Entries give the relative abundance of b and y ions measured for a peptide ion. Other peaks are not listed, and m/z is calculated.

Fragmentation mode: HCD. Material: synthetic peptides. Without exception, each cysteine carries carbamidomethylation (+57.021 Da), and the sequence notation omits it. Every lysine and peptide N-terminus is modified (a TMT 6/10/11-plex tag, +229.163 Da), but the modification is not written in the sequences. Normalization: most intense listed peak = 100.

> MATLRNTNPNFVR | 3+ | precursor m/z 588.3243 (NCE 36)
175.119 94 y1
274.187 8 y2
316.679 12 y5 2+
361.211 13 b1
401.744 21 b5 2+
421.256 8 y3
432.248 14 b2
458.765 7 b6 2+
509.289 8 b7 2+
533.295 38 b3
535.299 10 y4
559.297 4 y9 2+
566.311 79 b8 2+
614.837 7 b9 2+
615.839 6 y10 2+
632.352 72 y5
646.380 19 b4
666.363 4 y11 2+
671.859 100 b10 2+
701.881 19 y12 2+
745.393 43 b11 2+
746.394 27 y6
794.927 22 b12 2+
802.481 2 b5
847.442 13 y7
961.485 16 y8

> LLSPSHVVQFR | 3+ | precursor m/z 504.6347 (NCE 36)
175.119 34 y1
343.254 29 b1
393.224 22 y6 2+
432.761 23 b6 2+
450.246 18 y3
456.338 31 b2
482.295 10 b7 2+
485.267 3 y8 2+
543.370 68 b3
549.314 100 y4
648.383 78 y5
727.455 86 b5
785.442 17 y6
872.474 12 y7
969.526 5 y8

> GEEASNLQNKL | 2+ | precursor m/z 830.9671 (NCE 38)
287.192 26 b1
416.234 54 b2
489.360 50 y2
545.277 84 b3
603.403 63 y3
616.314 50 b4
703.346 33 b5
731.461 58 y4
765.420 77 b10 2+
817.389 100 b6
844.545 34 y5
930.473 59 b7
958.588 29 y6
1045.620 23 y7
1058.532 51 b8
1116.657 26 y8
1172.574 31 b9
1245.700 16 y9
1374.743 14 y10

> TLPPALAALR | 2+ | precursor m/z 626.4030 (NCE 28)
175.119 21 y1
331.218 33 b1
404.756 6 y8 2+
444.302 85 b2
709.445 6 b5
711.451 8 y7
808.504 100 y8
822.529 5 b6
893.566 8 b7
921.588 29 y9
964.603 10 b8
1077.687 16 b9

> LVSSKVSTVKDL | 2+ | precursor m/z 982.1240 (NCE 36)
343.254 38 b1
442.323 19 b2
604.387 20 y3
717.950 10 y9 2+
761.466 15 y10 2+
811.000 12 y11 2+
859.063 26 b10 2+
891.535 16 y6
916.577 100 b11 2+
973.645 35 b5
990.603 8 y7
1072.713 14 b6
1359.861 10 b9
1434.893 12 y9
1521.925 13 y10
1620.994 9 y11

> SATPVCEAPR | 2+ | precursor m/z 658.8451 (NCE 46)
175.119 41 y1
272.172 36 y2
317.202 40 b1
343.209 42 y3
388.239 45 b2
472.251 9 y4
489.287 100 b3
586.340 2 b4
632.282 9 y5
685.408 37 b5
731.350 4 y6
828.403 25 y7
845.439 10 b6
929.451 5 y8
974.481 8 b7
1000.488 7 y9
1045.519 1 b8

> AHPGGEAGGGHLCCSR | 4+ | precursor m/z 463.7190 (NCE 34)
175.119 5 y1
219.637 9 b2 2+
262.151 4 y2
268.163 2 b3 2+
296.674 10 b4 2+
301.207 49 b1
325.185 7 b5 2+
348.152 2 y5 2+
386.526 6 b11 3+
389.706 12 b6 2+
416.681 12 y6 2+
422.182 12 y3
425.224 8 b7 2+
438.266 100 b2
445.192 2 y7 2+
453.735 5 b8 2+
472.203 32 y14 3+
473.703 8 y8 2+
482.246 10 b9 2+
502.213 18 y9 2+
510.757 20 b10 2+
537.732 28 y10 2+
579.286 3 b11 2+
582.212 46 y4
602.253 3 y11 2+
630.764 14 y12 2+
649.362 2 b5
659.275 39 y13 2+
695.296 41 y5
707.801 4 y14 2+
832.355 6 y6
889.377 3 y7
946.398 5 y8
1003.420 14 y9
1020.506 2 b10
1074.457 5 y10

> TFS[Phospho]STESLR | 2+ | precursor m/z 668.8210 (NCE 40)
175.119 100 y1
288.203 16 y2
331.218 66 b1
375.235 52 y3
478.286 15 b2
504.278 7 y4
605.325 12 y5
692.357 15 y6

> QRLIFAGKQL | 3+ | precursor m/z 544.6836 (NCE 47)
120.081 66 imm. F
132.102 100 y1
257.669 50 b2 2+
314.211 9 b3 2+
358.229 28 b1
370.753 11 b4 2+
444.287 12 b5 2+
479.805 4 b6 2+
508.316 5 b7 2+
514.330 11 b2
627.414 6 b3
674.440 21 y4
740.498 6 b4
745.477 20 y5
887.566 8 b5
892.545 14 y6
1015.625 12 b7

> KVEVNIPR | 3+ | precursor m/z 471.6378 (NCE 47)
175.119 44 y1
193.132 1 y3 2+
272.172 42 y2
294.218 18 b1 2+
343.752 15 b2 2+
385.256 8 y3
408.273 100 b3 2+
457.807 16 b4 2+
499.299 8 y4
514.829 20 b5 2+
587.428 8 b1
598.367 14 y5
727.410 5 y6
815.539 7 b3
826.478 8 y7
1028.651 2 b5

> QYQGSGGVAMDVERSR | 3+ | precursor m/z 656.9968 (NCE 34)
175.119 17 y1
209.630 33 y3 2+
262.151 7 y2
323.685 100 y5 2+
358.229 28 b1
381.199 7 y6 2+
418.252 5 y3
446.719 7 y7 2+
482.237 13 y8 2+
521.292 11 b2
547.295 3 y4
560.282 2 y10 2+
588.793 4 y11 2+
632.309 5 y12 2+
646.363 11 y5
649.351 13 b3
660.820 13 y13 2+
706.372 7 b4
724.849 8 y14 2+
761.390 7 y6
793.404 6 b5
806.381 28 y15 2+
850.426 5 b6
854.420 6 b14 2+
892.431 5 y7
897.936 9 b15 2+
907.447 87 b7
963.468 5 y8
1006.516 8 b8
1077.553 5 b9
1323.620 10 b11
1551.731 2 b13

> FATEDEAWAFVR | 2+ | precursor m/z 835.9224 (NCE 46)
175.119 100 y1
274.187 13 y2
377.239 58 b1
421.256 12 y3
448.276 41 b2
492.293 15 y4
549.323 23 b3
678.366 33 b4
749.409 24 y6
793.393 95 b5
878.452 36 y7
922.436 73 b6
993.479 53 y8
1122.521 3 y9
1179.552 5 b8
1223.569 2 y10
1250.589 2 b9
1294.606 4 y11

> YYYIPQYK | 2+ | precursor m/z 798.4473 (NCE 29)
376.276 14 y1
393.234 19 b1
539.339 5 y2
556.297 15 b2
719.360 33 b3
764.450 100 y4
832.444 58 b4
877.534 11 y5
1040.598 12 y6
1057.556 3 b6
1203.661 13 y7

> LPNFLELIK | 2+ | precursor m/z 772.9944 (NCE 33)
343.254 100 b1
376.276 28 y1
440.307 1 b2
489.360 14 y2
554.350 6 b3
601.871 45 y8 2+
602.444 10 y3
701.418 6 b4
731.486 16 y4
814.502 6 b5
844.570 11 y5
943.545 7 b6
991.639 5 y6
1056.629 4 b7
1105.682 2 y7
1169.713 5 b8
1202.735 52 y8